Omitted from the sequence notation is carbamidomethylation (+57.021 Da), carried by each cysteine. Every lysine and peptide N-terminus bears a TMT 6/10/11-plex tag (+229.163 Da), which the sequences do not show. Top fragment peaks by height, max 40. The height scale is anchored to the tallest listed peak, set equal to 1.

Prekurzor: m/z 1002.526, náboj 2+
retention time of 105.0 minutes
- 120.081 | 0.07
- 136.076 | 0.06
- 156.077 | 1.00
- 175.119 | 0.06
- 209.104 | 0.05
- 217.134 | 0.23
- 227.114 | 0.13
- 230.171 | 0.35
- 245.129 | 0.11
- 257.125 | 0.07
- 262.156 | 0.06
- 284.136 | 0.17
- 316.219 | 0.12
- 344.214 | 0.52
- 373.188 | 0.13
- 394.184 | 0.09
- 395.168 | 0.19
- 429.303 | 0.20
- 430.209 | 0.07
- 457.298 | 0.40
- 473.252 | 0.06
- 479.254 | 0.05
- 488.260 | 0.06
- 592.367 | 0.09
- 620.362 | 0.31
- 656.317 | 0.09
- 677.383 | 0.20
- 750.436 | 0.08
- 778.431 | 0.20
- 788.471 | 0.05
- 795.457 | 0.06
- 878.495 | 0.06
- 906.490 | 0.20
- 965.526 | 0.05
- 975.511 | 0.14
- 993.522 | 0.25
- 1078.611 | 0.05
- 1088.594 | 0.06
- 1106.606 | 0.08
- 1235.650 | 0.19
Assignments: 156.077: y1, 227.114: y2, 284.136: y3, 656.317: y6, 344.214: b1, 457.298: b2, 620.362: b3, 677.383: b4, 778.431: b5, 906.490: b6, 993.522: b7, 1106.606: b8, 1235.650: b9, 209.104: y2-H2O, 394.184: y4-H2O, 395.168: y4-NH3, 975.511: b7-H2O, 1088.594: b8-H2O, 316.219: a1, 429.303: a2, 592.367: a3, 750.436: a5, 878.495: a6, 965.526: a7, 1078.611: a8, 217.134: int. PF-CO, 245.129: int. PF, 257.125: int. QGA, 373.188: int. PFQ, 430.209: int. PFQG, 120.081: immonium F, 136.076: immonium Y, 230.171: tag ion
Matches:
* NLYGTQSLELPFQGAH, probability 0.99
Chemical formula: C88[13C]4H139N22[15N]O27
Share of listed intensity explained: 94%
Bond coverage: 13 of 15
Cleavage: one end was not made by the enzyme
Residues the ladder does not order: P11-Q13

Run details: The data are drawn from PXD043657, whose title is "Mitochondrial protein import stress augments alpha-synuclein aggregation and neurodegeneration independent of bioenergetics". The sample was obtained from Mus musculus. The sample: material: spinal cord, Triton X-100 insoluble fraction; extract: 0.5% Triton X-100 insoluble fraction. Protease for the digest: trypsin. Measured on Orbitrap Fusion Lumos.